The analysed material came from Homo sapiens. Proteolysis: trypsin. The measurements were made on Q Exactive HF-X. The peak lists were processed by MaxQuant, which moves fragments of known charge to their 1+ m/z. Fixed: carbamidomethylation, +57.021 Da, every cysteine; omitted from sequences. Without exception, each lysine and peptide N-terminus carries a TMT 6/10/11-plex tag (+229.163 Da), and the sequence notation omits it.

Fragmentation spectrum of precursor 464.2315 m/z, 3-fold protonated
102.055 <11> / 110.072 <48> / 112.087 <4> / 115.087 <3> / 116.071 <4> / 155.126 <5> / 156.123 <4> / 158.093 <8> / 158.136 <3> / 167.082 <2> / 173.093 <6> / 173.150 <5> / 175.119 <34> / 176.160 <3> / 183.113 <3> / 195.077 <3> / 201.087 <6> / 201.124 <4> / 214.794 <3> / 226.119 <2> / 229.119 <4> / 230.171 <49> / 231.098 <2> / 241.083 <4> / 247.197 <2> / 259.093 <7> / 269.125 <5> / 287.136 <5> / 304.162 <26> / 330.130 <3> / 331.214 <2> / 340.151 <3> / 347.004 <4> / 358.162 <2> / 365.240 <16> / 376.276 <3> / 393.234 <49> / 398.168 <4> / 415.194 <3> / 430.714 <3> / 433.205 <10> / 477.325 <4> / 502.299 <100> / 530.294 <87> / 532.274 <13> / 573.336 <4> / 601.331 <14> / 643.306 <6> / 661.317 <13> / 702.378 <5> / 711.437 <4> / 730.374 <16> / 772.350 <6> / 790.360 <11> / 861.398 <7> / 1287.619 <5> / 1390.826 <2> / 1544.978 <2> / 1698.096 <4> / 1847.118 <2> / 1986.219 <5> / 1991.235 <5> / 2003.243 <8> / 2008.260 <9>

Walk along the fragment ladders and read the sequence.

Precursor m/z 464.2315 at 3+ works out to 1389.673 Da neutral mass.

With water plus a proton (19.018) as the starting point, the y ladder from the C-terminus reads:
y1 175.119: +156.101 = R
y2 304.162: +129.043 = E
y3 433.205: +129.043 = E
y4 532.274: +99.069 = V
y5 661.317: +129.043 = E
y6 790.360: +129.043 = E
y7 861.398: +71.038 = A
Between the last y ion and the whole peptide (MH+): 529.28 = perhaps H + Y, or N + W, after taking off the terminal +229.16 (order unknown)

b ions, from the N-terminus, starting at a proton (1.007):
b1 393.234: +392.227 = Y with the terminal +229.16
b2 530.294: +137.060 = H
b3 601.331: +71.037 = A
b4 730.374: +129.043 = E

Peptide: YHAEEVEER | calculated mass: 1389.673 Da.

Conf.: confident
Assignments: 102.055 is immonium E, 110.072 is immonium H, 112.087 is immonium R-NH3, 158.093 is y1-NH3, 173.093 is AE-CO internal, 175.119 is y1, 201.087 is AE internal, 201.124 is EV-CO internal, 229.119 is EV internal, 230.171 is intact tag, 231.098 is EE-CO internal, 241.083 is EE-H2O internal, 259.093 is EE internal, 287.136 is y2-NH3, 304.162 is y2, 330.130 is AEE internal, 340.151 is EEV-H2O internal, 358.162 is EEV internal, 365.240 is a1, 393.234 is b1, 415.194 is y3-H2O, 433.205 is y3, 502.299 is a2, 530.294 is b2, 532.274 is y4, 573.336 is a3, 601.331 is b3, 643.306 is y5-H2O, 661.317 is y5, 702.378 is a4, 730.374 is b4, 772.350 is y6-H2O, 790.360 is y6, 861.398 is y7